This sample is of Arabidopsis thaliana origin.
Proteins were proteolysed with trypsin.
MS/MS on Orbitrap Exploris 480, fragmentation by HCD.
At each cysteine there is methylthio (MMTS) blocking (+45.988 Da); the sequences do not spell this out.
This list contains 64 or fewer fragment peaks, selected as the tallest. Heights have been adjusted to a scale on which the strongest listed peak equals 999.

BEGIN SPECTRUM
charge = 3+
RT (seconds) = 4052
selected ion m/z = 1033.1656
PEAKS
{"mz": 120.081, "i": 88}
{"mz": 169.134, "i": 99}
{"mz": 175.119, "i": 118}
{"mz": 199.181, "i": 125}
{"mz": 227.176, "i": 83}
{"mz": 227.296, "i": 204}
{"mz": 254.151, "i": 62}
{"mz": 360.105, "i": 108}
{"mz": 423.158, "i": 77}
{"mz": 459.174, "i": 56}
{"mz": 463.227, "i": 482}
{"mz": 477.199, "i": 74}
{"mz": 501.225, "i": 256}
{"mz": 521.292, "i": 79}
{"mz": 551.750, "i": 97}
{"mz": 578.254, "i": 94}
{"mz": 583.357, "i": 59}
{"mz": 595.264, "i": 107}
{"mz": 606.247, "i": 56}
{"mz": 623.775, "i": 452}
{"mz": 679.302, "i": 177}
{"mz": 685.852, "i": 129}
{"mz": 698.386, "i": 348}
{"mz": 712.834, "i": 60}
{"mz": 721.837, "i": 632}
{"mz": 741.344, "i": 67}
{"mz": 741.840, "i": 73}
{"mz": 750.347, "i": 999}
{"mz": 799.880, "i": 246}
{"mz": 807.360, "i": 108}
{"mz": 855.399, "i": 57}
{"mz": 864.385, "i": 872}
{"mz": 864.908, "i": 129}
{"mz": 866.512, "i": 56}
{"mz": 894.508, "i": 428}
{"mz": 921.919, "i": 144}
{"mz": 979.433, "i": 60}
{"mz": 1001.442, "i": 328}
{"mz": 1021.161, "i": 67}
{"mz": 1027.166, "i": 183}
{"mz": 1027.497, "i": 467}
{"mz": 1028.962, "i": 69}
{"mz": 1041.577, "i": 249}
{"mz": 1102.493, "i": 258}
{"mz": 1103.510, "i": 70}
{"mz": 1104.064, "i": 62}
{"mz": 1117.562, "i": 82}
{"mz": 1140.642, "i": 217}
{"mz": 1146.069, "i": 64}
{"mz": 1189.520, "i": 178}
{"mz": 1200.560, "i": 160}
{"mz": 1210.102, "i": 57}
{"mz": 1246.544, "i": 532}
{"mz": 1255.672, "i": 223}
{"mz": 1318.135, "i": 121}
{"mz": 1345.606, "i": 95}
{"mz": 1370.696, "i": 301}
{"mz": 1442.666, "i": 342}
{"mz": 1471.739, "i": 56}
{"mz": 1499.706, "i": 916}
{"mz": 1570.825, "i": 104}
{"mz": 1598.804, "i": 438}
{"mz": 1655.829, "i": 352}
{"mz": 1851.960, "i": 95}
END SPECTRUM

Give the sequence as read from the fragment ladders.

The precursor m/z of 1033.1656 at charge 3+ translates to a neutral mass of 3096.475 Da.

y ladder, starting at 19.018 for water plus a proton, read from the C-terminus:
y1 175.119: +156.101 = R
y ion 463.227: +288.108 = a gap of unknown composition
y ion 578.254: +115.027 = D
y ion 679.302: +101.048 = T
y ion 807.360: +128.058 = Q
y ion 864.385: +57.025 = G
y ion 1001.442: +137.057 = H
y ion 1102.493: +101.051 = T
y ion 1189.520: +87.027 = S
y ion 1246.544: +57.024 = G
y ion 1345.606: +99.062 = V
y ion 1442.666: +97.060 = P
Final y -> MH+: 1654.82 = a gap of unknown composition

The b ladder begins at 1.007 (a proton) and is read from the N-terminus:
b2 227.176: +226.169 = maybe L/I + L/I
b ion 583.357: +356.181 = a gap of unknown composition
b ion 698.386: +115.029 = D
b ion 894.508: +196.122 = a gap that could be P + V
b ion 1041.577: +147.069 = F
b ion 1140.642: +99.065 = V
b ion 1255.672: +115.030 = D
b ion 1370.696: +115.024 = D
b ion 1598.804: +228.108 = a gap that could be D + L/I, or E + V, or M + P
b ion 1655.829: +57.025 = G
b ion 1851.960: +196.131 = a gap that could be P + V

What the steps support is {226.169}{356.181}D{196.122}FVDD{228.108}GPVGSTHGQTD{288.108}R; they leave the rest open.

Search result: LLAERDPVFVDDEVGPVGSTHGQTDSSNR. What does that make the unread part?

226.169: LL, 226.168 by calculation
356.181: AER, 356.181 by calculation
196.122: PV, 196.121 by calculation
228.108: EV, 228.111 by calculation
288.108: SSN, 288.107 by calculation
The whole peptide comes to 3096.475 Da, against 3096.475 measured.

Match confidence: confident, 99%
Ion assignments: 120.081 is imm(F), 175.119 is y1, 199.181 is a2, 227.176 is b2, 254.151 is internal VGP, 360.105 is internal DDE, 459.174 is internal VDDE, 463.227 is y4, 477.199 is internal FVDD, 501.225 is y9^2, 521.292 is b9^2, 551.750 is y10^2, 578.254 is y5, 583.357 is b5, 595.264 is y11^2, 623.775 is y12^2, 679.302 is y6, 685.852 is b12^2, 698.386 is b6, 712.834 is y14-18^2, 721.837 is y14^2, 741.344 is y15-18^2, 741.840 is y15-17^2, 750.347 is y15^2, 799.880 is y16^2, 807.360 is y7, 855.399 is y17-18^2, 864.385 is y8, 866.512 is a8, 894.508 is b8, 921.919 is y18^2, 979.433 is y19^2, 1001.442 is y9, 1027.166 is parent-18^3, 1027.497 is parent-17^3, 1028.962 is y20^2, 1041.577 is b9, 1102.493 is y10, 1117.562 is b21^2, 1140.642 is b10, 1146.069 is b22^2, 1189.520 is y11, 1200.560 is y23^2, 1210.102 is b23^2, 1246.544 is y12, 1255.672 is b11, 1318.135 is b25^2, 1345.606 is y13, 1370.696 is b12, 1442.666 is y14, 1570.825 is a14, 1598.804 is b14, 1655.829 is b15, 1851.960 is b17